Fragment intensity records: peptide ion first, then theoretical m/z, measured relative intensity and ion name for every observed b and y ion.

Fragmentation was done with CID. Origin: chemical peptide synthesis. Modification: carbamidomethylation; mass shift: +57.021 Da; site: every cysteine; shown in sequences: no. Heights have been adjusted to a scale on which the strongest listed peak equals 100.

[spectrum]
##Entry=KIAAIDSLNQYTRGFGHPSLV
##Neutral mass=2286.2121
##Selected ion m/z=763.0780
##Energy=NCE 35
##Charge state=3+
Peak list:
231.170 1.2 "y2"
242.186 1.5 "b2"
249.176 0.5 "b5^2+"
305.171 0.3 "y6^2+"
313.223 1.0 "b3"
318.202 0.9 "y3"
350.205 0.2 "b7^2+"
384.261 2.0 "b4"
407.216 0.5 "y8^2+"
415.255 19.9 "y4"
463.769 0.6 "b9^2+"
485.267 0.9 "y9^2+"
497.345 5.3 "b5"
527.798 1.2 "b10^2+"
552.314 1.5 "y5"
609.330 5.0 "b11^2+"
609.336 5.0 "y6"
612.372 7.8 "b6"
617.322 2.5 "y11^2+"
659.854 1.9 "b12^2+"
681.352 15.8 "y12^2+"
699.404 3.8 "b7"
738.373 9.9 "y13^2+"
756.404 0.1 "y7"
766.415 0.5 "b14^2+"
794.915 2.3 "y14^2+"
812.488 3.5 "b8"
813.425 3.5 "y8"
838.431 23.1 "y15^2+"
839.949 9.7 "b15^2+"
868.460 8.5 "b16^2+"
895.945 33.7 "y16^2+"
926.531 2.4 "b9"
936.989 98.4 "b17^2+"
952.487 20.7 "y17^2+"
969.526 1.8 "y9"
985.516 1.8 "b18^2+"
988.005 23.0 "y18^2+"
1023.524 100.0 "y19^2+"
1029.032 2.3 "b19^2+"
1054.589 1.5 "b10"
1070.574 3.9 "y10"
1080.066 61.2 "y20^2+"
1085.574 4.3 "b20^2+"
1217.652 0.6 "b11"
1233.637 1.8 "y11"
1318.700 0.2 "b12"
1361.696 0.7 "y12"
1474.801 0.1 "b13"
1475.739 0.5 "y13"
1588.823 0.1 "y14"
1675.855 0.1 "y15"
1678.891 0.1 "b15"
1735.913 0.2 "b16"

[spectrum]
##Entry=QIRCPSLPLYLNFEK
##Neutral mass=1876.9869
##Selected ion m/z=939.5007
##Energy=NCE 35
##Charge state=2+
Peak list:
276.155 1.3 "y2"
398.251 8.2 "b3"
423.224 15.5 "y3"
428.229 1.3 "b7^2+"
476.755 2.9 "b8^2+"
512.279 1.9 "y8^2+"
533.297 3.2 "b9^2+"
537.267 30.3 "y4"
558.282 11.1 "b4"
612.337 4.4 "y10^2+"
614.829 6.4 "b10^2+"
650.351 39.5 "y5"
655.334 2.3 "b5"
671.371 5.3 "b11^2+"
728.392 11.2 "b12^2+"
742.366 12.5 "b6"
801.927 13.0 "b13^2+"
813.414 27.1 "y6"
818.929 5.7 "y13^2+"
855.451 96.0 "b7"
866.448 40.3 "b14^2+"
875.471 29.9 "y14^2+"
926.498 6.3 "y7"
952.503 3.4 "b8"
1023.551 100.0 "y8"
1065.587 33.3 "b9"
1136.635 6.0 "y9"
1223.667 1.0 "y10"
1228.651 46.0 "b10"
1320.720 21.4 "y11"
1341.735 45.1 "b11"
1455.778 16.3 "b12"
1480.750 11.2 "y12"
1602.846 14.1 "b13"
1636.852 3.2 "y13"
1731.889 9.4 "b14"
1749.936 1.9 "y14"

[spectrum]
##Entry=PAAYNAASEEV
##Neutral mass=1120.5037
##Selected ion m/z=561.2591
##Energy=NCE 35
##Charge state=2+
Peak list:
169.097 10.3 "b2"
240.134 3.2 "b3"
247.129 15.8 "y2"
376.171 14.2 "y3"
403.198 11.2 "b4"
463.203 65.3 "y4"
517.241 29.9 "b5"
534.241 45.4 "y5"
588.278 34.9 "b6"
605.278 12.7 "y6"
659.315 100.0 "b7"
719.321 9.6 "y7"
746.347 29.2 "b8"
875.389 53.8 "b9"
882.384 3.2 "y8"
953.421 14.5 "y9"
1004.432 74.7 "b10"
1024.458 2.6 "y10"

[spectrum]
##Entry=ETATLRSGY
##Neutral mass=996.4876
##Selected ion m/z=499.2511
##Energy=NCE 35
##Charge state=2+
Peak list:
182.081 22.9 "y1"
231.098 2.9 "b2"
239.103 6.7 "y2"
241.622 0.1 "y4^2+"
298.164 0.1 "y5^2+"
302.135 1.2 "b3"
326.135 17.1 "y3"
336.687 0.1 "b6^2+"
348.687 5.6 "y6^2+"
380.203 0.3 "b7^2+"
384.206 5.9 "y7^2+"
403.182 1.8 "b4"
408.714 5.9 "b8^2+"
434.730 1.6 "y8^2+"
482.236 100.0 "y4"
516.266 1.4 "b5"
595.320 41.7 "y5"
672.367 4.1 "b6"
696.367 14.8 "y6"
759.400 0.7 "b7"
767.405 11.8 "y7"
816.421 22.7 "b8"
868.452 0.2 "y8"